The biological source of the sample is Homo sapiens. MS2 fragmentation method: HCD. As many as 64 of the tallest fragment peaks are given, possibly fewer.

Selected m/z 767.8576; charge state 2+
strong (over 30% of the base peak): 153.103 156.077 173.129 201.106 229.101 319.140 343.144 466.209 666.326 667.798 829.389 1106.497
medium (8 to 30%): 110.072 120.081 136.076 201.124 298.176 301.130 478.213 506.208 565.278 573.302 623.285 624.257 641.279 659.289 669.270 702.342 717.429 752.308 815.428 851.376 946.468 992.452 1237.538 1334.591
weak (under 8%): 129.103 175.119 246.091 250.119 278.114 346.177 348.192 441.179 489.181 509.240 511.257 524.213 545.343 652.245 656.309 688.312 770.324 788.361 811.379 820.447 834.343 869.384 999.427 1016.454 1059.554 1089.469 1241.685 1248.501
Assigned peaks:
* 156.077 = y1
* 319.140 = y2
* 466.209 = y3
* 565.278 = y4
* 666.326 = y5
* 829.389 = y6
* 992.452 = y7
* 1106.497 = y8
* 1237.538 = y9
* 1334.591 = y10
* 667.798 = y10 2+
* 201.124 = b2
* 298.176 = b3
* 869.384 = b7
* 301.130 = y2-H2O
* 811.379 = y6-H2O
* 1089.469 = y8-NH3
* 659.289 = y10-NH3 2+
* 688.312 = b6-H2O
* 851.376 = b7-H2O
* 173.129 = a2
* 201.106 = internal-PM-CO
* 229.101 = internal-PM
* 246.091 = internal-MN
* 250.119 = internal-NY-CO
* 278.114 = internal-NY
* 343.144 = internal-PMN
* 348.192 = internal-TVF
* 441.179 = internal-NYY
* 506.208 = internal-PMNY
* 511.257 = internal-YTVF
* 669.270 = internal-PMNYY
* 770.324 = internal-PMNYYT
* 110.072 = immonium H
* 120.081 = immonium F
* 136.076 = immonium Y
Candidate sequences:
* SLPMNYYTVFYH, probability 99%
Modified residues: none
Molecular formula: C74H99N15O19S
Theoretical neutral mass: 1533.6962 Da
Precursor error: +2.9 ppm
Matched intensity: 78%
Bonds covered: 10 of 11
From protein: 2-hydroxyacyl-CoA lyase 1 (HACL1, Q9UJ83)
Protein positions: 372-383
Taxon: Homo sapiens
Residues whose order the peaks leave open: S1-L2